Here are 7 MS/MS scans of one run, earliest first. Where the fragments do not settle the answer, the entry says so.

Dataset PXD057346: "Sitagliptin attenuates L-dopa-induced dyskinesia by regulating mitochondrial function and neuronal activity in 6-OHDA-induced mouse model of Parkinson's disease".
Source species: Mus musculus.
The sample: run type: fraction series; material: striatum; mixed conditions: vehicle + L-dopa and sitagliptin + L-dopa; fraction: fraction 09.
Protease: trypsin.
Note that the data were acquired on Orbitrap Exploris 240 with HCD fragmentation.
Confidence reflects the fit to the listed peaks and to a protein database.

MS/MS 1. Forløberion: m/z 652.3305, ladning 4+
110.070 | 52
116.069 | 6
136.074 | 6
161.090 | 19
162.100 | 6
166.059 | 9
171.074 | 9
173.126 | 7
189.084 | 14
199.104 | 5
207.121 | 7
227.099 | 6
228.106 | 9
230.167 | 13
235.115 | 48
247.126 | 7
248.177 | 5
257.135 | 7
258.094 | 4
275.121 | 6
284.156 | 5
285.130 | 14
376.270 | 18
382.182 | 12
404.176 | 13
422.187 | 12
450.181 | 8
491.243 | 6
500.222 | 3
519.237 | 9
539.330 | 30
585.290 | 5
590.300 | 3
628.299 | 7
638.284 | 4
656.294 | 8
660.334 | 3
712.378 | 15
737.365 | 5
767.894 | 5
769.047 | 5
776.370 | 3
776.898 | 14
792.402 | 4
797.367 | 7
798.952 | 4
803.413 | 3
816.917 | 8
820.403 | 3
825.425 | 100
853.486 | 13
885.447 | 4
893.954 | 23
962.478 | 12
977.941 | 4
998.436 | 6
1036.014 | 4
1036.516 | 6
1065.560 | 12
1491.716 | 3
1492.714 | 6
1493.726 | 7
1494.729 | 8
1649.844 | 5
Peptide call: TSLPHFHHPETTRPDSNIYK[TMT6plex] - confident
Formula: C114[13C]4H177N32[15N]O34 | Neutral mass: 2605.293 Da
Annotation: 110.070 = immonium H, 136.074 = immonium Y, 161.090 = a(2), 171.074 = b(2)-H2O, 189.084 = b(2), 199.104 = int(PE-CO), 207.121 = int(PH-CO), 227.099 = int(PE), 230.167 = cleaved tag, 235.115 = int(PH), 247.126 = int(HH-CO), 257.135 = int(HF-CO), 275.121 = int(HH), 284.156 = b(3)-H2O, 285.130 = int(HF), 376.270 = y(1), 382.182 = int(PHF), 422.187 = int(HFH), 519.237 = int(PHFH), 539.330 = y(2), 585.290 = int(PETTR), 656.294 = int(PHFHH), 712.378 = y(10)^2, 767.894 = y(11)-H2O^2, 769.047 = y(17)^3, 776.898 = y(11)^2, 792.402 = a(7), 816.917 = y(12)-NH3^2, 820.403 = b(7), 825.425 = y(12)^2, 853.486 = y(5), 885.447 = y(13)-NH3^2, 893.954 = y(13)^2, 962.478 = y(14)^2, 977.941 = b(17)^2, 1036.014 = y(15)^2, 1036.516 = y(15)^2+i, 1065.560 = y(7), 1649.844 = y(12)

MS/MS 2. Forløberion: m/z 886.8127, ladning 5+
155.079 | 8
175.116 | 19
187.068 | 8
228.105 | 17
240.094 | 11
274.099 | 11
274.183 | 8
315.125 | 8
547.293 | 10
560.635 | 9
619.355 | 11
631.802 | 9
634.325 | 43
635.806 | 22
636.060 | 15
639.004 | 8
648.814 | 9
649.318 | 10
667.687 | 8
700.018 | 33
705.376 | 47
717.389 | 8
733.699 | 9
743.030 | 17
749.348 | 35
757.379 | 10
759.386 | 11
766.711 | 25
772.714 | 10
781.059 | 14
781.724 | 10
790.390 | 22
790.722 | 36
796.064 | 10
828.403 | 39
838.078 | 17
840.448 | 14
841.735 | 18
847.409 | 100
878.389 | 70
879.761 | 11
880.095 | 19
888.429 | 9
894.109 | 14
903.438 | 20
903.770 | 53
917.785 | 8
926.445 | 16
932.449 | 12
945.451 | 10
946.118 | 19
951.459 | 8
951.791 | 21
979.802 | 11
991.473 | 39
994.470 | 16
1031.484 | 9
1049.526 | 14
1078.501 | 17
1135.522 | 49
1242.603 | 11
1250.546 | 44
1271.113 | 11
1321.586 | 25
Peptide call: [TMT6plex]-TASVEYK[TMT6plex]GDGGRHPS[Dehydrated]DEAANGPASGEQADGSLEDSC[Carbamidomethyl]IVR - possible; else [TMT6plex]-TASVEYK[TMT6plex]GDGGRHPSD[Dehydrated]EAANGPASGEQADGSLEDSC[Carbamidomethyl]IVR - unlikely
Localization is not certain.
Neutral mass: 4429.027 Da
Annotation for the leading candidate: 155.079 = int(GP), 175.116 = y(1), 187.068 = int(GE), 274.099 = int(SGE), 274.183 = y(2), 315.125 = int(GEQ), 547.293 = y(4), 560.635 = b(12)^3, 619.355 = b(7)^2, 634.325 = y(5), 700.018 = b(16)^3, 705.376 = b(9)^2, 717.389 = b(5), 743.030 = b(17)^3, 749.348 = y(6), 766.711 = b(18)^3, 790.390 = b(19)^3, 790.722 = b(19)^3+i, 828.403 = b(20)^3, 840.448 = b(12)^2, 847.409 = b(21)^3, 878.389 = y(7), 879.761 = b(22)^3, 880.095 = b(22)^3+i, 903.438 = b(23)^3, 903.770 = b(23)^3+i, 932.449 = b(24)^3, 951.459 = b(25)^3, 951.791 = b(25)^3+i, 991.473 = y(8), 994.470 = b(26)^3, 1049.526 = b(16)^2, 1078.501 = y(9), 1135.522 = y(10), 1250.546 = y(11), 1321.586 = y(12)

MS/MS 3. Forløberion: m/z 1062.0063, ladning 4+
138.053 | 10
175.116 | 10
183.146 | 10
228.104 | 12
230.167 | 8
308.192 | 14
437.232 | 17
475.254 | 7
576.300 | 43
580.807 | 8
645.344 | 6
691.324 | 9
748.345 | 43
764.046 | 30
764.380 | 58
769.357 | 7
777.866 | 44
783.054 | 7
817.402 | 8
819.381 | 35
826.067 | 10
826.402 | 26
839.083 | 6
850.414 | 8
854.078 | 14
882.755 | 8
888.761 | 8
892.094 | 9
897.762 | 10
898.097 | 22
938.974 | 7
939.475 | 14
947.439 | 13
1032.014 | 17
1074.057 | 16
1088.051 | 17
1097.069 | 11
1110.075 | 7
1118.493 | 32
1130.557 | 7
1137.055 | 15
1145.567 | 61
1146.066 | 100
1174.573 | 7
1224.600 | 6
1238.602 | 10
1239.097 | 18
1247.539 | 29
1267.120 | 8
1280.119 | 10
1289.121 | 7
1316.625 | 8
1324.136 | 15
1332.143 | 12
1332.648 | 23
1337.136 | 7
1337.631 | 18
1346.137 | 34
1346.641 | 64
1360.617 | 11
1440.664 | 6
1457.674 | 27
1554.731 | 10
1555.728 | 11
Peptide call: [TMT6plex]-FREIQQELSSGRSEGQLN[Deamidated]GETNPPIEGNQAGDTAASAR - possible
Neutral mass: 4243.996 Da
Annotation: 175.116 = y(1), 230.167 = cleaved tag, 308.192 = int(PPI), 437.232 = int(PPIE), 475.254 = y(5), 576.300 = y(6), 580.807 = b(7)^2, 645.344 = b(3)-NH3, 691.324 = y(7), 748.345 = y(8), 764.046 = b(18)^3, 764.380 = b(18)^3+i, 769.357 = y(16)-NH3^2, 777.866 = y(16)^2, 783.054 = b(19)^3, 819.381 = y(9), 826.067 = b(20)^3, 826.402 = b(20)^3+i, 897.762 = b(22)^3, 898.097 = b(22)^3+i, 938.974 = b(14)^2, 939.475 = b(14)^2+i, 947.439 = y(10), 1088.051 = b(17)^2, 1118.493 = y(12), 1137.055 = b(18)-NH3^2, 1145.567 = b(18)^2, 1146.066 = b(18)^2+i, 1238.602 = b(20)^2, 1239.097 = b(20)^2+i, 1247.539 = y(13), 1280.119 = b(21)-H2O^2, 1289.121 = b(21)^2, 1337.136 = b(22)-H2O^2, 1337.631 = b(22)-NH3^2, 1346.137 = b(22)^2, 1346.641 = b(22)^2+i, 1360.617 = y(14), 1457.674 = y(15), 1554.731 = y(16), 1555.728 = b(26)-NH3^2

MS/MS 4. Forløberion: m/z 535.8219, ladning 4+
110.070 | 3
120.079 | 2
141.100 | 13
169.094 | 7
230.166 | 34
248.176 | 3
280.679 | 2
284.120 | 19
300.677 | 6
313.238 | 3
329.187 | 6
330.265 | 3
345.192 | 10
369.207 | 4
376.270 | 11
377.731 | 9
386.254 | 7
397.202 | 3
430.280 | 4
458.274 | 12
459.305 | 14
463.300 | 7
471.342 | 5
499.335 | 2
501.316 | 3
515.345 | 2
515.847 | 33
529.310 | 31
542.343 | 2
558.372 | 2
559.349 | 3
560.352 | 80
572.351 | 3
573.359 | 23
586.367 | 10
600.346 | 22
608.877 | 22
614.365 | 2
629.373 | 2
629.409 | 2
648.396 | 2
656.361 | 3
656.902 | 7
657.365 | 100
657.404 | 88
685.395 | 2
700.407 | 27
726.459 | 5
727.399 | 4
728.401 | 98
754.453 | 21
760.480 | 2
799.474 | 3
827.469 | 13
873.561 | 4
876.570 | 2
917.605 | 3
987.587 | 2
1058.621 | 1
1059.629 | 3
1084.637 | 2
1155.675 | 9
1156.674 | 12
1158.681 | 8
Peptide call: [TMT6plex]-DLAAGAVPAN[Deamidated]LK[TMT6plex]PSK[TMT6plex] - confident
Formula: C88[13C]12H169N20[15N]3O27 | Neutral mass: 2139.258 Da
Annotation: 141.100 = int(PA-CO), 169.094 = int(PA), 230.166 = cleaved tag, 280.679 = y(3)^2, 284.120 = int(PAN[Deamidated]), 345.192 = b(1), 376.270 = y(1), 397.202 = int(PAN[Deamidated]L), 430.280 = a(2), 458.274 = b(2), 459.305 = y(4)^2, 463.300 = y(2), 471.342 = int(LK[TMT6plex]), 501.316 = a(3), 515.847 = y(5)^2, 529.310 = b(3), 542.343 = y(3)-H2O, 560.352 = y(3), 572.351 = a(4), 573.359 = y(6)^2, 586.367 = int(N[Deamidated]LK[TMT6plex]), 600.346 = b(4), 608.877 = y(7)^2, 629.373 = a(5), 648.396 = y(8)-H2O^2, 657.365 = b(5), 657.404 = y(8)^2, 700.407 = a(6), 728.401 = b(6), 754.453 = int(PAN[Deamidated]LK[TMT6plex]), 799.474 = a(7), 827.469 = b(7), 917.605 = y(4)

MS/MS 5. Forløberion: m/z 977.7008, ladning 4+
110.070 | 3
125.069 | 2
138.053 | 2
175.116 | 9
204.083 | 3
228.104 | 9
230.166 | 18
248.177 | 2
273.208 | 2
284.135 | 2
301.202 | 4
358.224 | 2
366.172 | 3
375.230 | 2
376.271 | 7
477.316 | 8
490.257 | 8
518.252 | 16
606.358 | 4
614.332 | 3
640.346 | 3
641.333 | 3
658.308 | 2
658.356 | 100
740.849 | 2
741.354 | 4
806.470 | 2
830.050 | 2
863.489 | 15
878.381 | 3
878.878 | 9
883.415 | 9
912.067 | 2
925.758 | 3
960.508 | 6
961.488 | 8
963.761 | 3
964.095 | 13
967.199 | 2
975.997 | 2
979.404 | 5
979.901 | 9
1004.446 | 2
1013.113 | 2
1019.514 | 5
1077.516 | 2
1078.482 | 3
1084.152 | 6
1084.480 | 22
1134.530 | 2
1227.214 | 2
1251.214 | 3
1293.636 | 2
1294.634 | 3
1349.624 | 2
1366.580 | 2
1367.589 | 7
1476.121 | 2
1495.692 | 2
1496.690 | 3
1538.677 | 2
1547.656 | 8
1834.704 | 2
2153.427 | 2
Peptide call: [TMT6plex]-AGC[Carbamidomethyl]PPGNPTAGRN[Deamidated]C[Carbamidomethyl]DSDATK[TMT6plex]ASEDFVDPWTVR - likely
Neutral mass: 3906.774 Da
Annotation: 175.116 = y(1), 230.166 = cleaved tag, 273.208 = a(1), 284.135 = int(PW), 301.202 = b(1), 358.224 = b(2), 366.172 = int(PPGN), 375.230 = y(3), 490.257 = a(3), 518.252 = b(3), 640.346 = y(5)-H2O, 641.333 = y(5)-NH3, 658.356 = y(5), 740.849 = b(13)^2, 878.381 = b(15)^2, 883.415 = b(7), 963.761 = b(24)^3, 975.997 = y(15)^2, 979.404 = b(17)^2, 979.901 = b(17)^2+i, 1019.514 = y(8), 1084.152 = b(27)^3, 1084.480 = b(27)^3+i, 1134.530 = y(18)^2

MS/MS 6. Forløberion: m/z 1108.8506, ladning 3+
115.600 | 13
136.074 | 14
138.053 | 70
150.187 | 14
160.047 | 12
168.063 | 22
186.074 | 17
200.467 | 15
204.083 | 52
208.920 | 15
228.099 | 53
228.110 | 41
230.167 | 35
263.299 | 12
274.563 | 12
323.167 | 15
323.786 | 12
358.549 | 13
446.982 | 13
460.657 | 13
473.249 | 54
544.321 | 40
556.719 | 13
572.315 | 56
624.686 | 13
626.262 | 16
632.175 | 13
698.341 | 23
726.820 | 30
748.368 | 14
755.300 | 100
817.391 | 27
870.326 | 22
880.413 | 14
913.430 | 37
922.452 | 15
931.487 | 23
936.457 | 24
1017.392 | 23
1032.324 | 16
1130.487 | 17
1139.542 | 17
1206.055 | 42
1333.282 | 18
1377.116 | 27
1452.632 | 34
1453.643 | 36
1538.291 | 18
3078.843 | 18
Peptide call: [TMT6plex]-ENVPEDSRPSTGYPLPPQIFN[Deamidated]EC[Carbamidomethyl]QYR selected as M+1 - probable
Formula: C143[13C]4H220N37[15N]O48S | Neutral mass: 3323.530 Da (M+1 peak)
Annotation: 136.074 = immonium Y, 230.167 = cleaved tag, 323.167 = int(PPQ), 473.249 = b(2), 544.321 = a(3), 572.315 = b(3), 626.262 = y(4), 698.341 = int(PPQIFN[Deamidated]), 726.820 = y(11)^2, 755.300 = y(5), 870.326 = y(6), 913.430 = b(6), 936.457 = b(15)^2, 1017.392 = y(7), 1139.542 = b(8)-NH3, 1206.055 = y(20)^2, 1452.632 = y(11), 1453.643 = y(11)+i

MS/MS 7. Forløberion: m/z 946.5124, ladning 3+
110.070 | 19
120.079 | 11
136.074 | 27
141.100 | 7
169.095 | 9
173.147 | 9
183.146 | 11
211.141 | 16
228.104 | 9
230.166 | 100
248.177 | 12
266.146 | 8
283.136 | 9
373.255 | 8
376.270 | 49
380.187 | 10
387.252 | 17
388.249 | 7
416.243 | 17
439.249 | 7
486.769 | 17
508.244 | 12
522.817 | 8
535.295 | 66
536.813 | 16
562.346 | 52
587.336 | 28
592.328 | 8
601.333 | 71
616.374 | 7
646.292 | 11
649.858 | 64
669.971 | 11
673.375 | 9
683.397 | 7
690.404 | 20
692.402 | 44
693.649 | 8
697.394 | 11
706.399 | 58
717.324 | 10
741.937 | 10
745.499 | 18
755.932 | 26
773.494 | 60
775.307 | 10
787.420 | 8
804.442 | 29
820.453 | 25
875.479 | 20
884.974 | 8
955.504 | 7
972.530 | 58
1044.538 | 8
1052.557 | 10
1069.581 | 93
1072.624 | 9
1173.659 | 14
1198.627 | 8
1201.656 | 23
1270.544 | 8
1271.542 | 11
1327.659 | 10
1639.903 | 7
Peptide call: [TMT6plex]-WK[TMT6plex]PW[Oxidation]EPLVEEPPANQWK[TMT6plex] - likely; else [TMT6plex]-WK[TMT6plex]P[Oxidation]WEPLVEEPPANQWK[TMT6plex] - unlikely
Localization is not certain.
Neutral mass: 2836.515 Da
Annotation for the leading candidate: 141.100 = int(PA-CO), 169.095 = int(PA), 183.146 = int(PL-CO), 211.141 = int(PL), 230.166 = cleaved tag, 266.146 = int(PPA), 283.136 = int(PAN), 376.270 = y(1), 380.187 = int(PPAN), 387.252 = b(2)^2, 388.249 = a(1), 416.243 = b(1), 439.249 = int(EPLV), 486.769 = y(6)^2, 508.244 = int(PPANQ), 535.295 = y(7)^2, 536.813 = b(4)^2, 562.346 = y(2), 592.328 = b(5)-H2O^2, 601.333 = b(5)^2, 649.858 = b(6)^2, 673.375 = y(3)-NH3, 690.404 = y(3), 697.394 = b(7)-H2O^2, 706.399 = b(7)^2, 745.499 = a(2), 755.932 = b(8)^2, 773.494 = b(2), 787.420 = y(4)-NH3, 804.442 = y(4), 820.453 = b(9)^2, 875.479 = y(5), 884.974 = b(10)^2, 955.504 = y(6)-NH3, 972.530 = y(6), 1052.557 = y(7)-NH3, 1069.581 = y(7), 1072.624 = b(4), 1173.659 = a(5), 1198.627 = y(8), 1201.656 = b(5), 1327.659 = y(9), 1639.903 = b(9)